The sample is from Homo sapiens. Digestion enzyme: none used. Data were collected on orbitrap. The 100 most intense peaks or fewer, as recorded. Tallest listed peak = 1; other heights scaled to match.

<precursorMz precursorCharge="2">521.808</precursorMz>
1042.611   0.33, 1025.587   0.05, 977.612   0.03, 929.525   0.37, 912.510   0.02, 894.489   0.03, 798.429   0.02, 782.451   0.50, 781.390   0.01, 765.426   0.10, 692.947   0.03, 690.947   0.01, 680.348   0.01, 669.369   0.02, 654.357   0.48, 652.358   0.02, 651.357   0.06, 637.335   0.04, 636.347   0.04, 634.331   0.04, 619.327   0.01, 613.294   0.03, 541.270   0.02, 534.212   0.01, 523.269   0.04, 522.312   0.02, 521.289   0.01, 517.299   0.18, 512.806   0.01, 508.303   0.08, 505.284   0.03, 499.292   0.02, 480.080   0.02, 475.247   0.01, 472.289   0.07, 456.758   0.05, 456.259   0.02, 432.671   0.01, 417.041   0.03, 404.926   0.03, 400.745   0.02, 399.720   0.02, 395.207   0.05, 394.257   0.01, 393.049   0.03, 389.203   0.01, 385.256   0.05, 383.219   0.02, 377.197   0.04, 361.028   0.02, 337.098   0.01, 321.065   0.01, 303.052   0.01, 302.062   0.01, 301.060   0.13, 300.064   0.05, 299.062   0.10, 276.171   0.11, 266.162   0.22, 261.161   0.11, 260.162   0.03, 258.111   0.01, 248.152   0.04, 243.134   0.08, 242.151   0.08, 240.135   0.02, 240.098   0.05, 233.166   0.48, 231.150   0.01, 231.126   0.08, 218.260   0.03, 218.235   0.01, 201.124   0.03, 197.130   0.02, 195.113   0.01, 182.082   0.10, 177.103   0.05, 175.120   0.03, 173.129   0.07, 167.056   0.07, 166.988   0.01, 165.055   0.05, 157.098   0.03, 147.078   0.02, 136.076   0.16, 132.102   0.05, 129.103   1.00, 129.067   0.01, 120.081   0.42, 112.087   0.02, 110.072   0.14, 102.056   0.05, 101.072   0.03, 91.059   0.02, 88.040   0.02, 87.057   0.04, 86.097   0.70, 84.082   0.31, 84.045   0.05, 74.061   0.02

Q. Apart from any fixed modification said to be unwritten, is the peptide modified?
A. No, there is none to report.

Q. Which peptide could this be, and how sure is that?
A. LFKHKEQL
Assignment confidence: very high

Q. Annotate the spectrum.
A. 84.045 imm E-18, 84.082 imm K-17, 86.097 imm L/I, 101.072 imm Q, 102.056 imm E, 110.072 imm H, 120.081 imm F, 132.102 y1, 233.166 a2, 240.098 EQ-18 internal, 242.151 y2-18, 243.134 y2-17, 258.111 EQ internal, 260.162 y2, 261.161 b2, 266.162 KH internal, 276.171 FK internal, 383.219 b6-18^2, 389.203 y3, 394.257 KHK internal, 395.207 HKE internal, 456.259 b7^2, 499.292 y4-18, 508.303 b4-18, 512.806 precursor-18^2, 517.299 y4, 636.347 y5-18, 637.335 y5-17, 654.357 y5, 765.426 y6-17, 782.451 y6, 894.489 b7-17, 929.525 y7, 1042.611 precursor

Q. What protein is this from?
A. Nucleosome-remodeling factor subunit BPTF (BPTF, Q12830), residues 2741 to 2748.

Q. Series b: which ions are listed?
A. b2 and b7.

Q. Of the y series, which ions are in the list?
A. y1, y2, y3, y4, y5, y6 and y7.

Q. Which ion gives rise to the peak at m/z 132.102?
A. Peak at m/z 132.102, assigned y1: the last residue (L), charge 1+.